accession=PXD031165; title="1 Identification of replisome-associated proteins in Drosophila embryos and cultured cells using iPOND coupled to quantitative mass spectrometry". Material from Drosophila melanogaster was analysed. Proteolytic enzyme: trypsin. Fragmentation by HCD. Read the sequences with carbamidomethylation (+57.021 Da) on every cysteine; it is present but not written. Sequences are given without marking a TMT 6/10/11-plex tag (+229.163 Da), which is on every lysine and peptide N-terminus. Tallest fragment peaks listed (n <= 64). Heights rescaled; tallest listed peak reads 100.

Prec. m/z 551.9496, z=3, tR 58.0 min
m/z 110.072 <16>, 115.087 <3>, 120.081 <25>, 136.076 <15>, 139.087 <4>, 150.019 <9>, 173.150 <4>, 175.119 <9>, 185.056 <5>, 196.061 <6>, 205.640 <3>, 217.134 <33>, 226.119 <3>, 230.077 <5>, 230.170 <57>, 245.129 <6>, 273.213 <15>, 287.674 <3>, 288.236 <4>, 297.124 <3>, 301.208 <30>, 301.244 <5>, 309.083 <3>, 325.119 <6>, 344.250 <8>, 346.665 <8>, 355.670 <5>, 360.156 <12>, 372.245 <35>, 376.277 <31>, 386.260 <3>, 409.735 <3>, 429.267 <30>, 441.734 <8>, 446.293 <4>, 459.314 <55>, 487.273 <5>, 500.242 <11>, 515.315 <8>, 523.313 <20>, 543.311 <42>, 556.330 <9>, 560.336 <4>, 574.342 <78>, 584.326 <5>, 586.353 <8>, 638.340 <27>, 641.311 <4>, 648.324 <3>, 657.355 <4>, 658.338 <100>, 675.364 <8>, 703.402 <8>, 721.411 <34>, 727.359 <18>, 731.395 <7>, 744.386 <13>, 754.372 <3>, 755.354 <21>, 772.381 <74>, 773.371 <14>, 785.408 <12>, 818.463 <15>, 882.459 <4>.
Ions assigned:
* 120.081 = imm. F
* 217.134 = internal PF-CO
* 230.077 = internal ND
* 230.170 = tag ion
* 245.129 = internal PF
* 273.213 = a1
* 301.208 = b1
* 344.250 = a2
* 360.156 = internal PFD
* 372.245 = b2
* 376.277 = y1
* 409.735 = y5-CH4SO++
* 429.267 = b3
* 441.734 = y5++
* 459.314 = y2-CH4SO
* 515.315 = a4
* 523.313 = y2
* 543.311 = b4
* 574.342 = y3-CH4SO
* 638.340 = y3
* 641.311 = b5-NH3
* 658.338 = b5
* 721.411 = y4-CH4SO
* 744.386 = a6
* 754.372 = b6-H2O
* 755.354 = b6-NH3
* 772.381 = b6
* 785.408 = y4
* 818.463 = y5-CH4SO
* 882.459 = y5
Matches:
  AAGNDNPFDM[+15.9949]K, 0.99
PTMs: oxidation on M10 | Elemental formula: C65[13C]8H114N16[15N]2O23S | Theoretical neutral mass: 1652.8234 Da | Precursor error: +2.2 ppm | Bond coverage: 10 of 10 | Source protein: RH49324p (COX5B, Q86NN8) | Protein positions: 82-92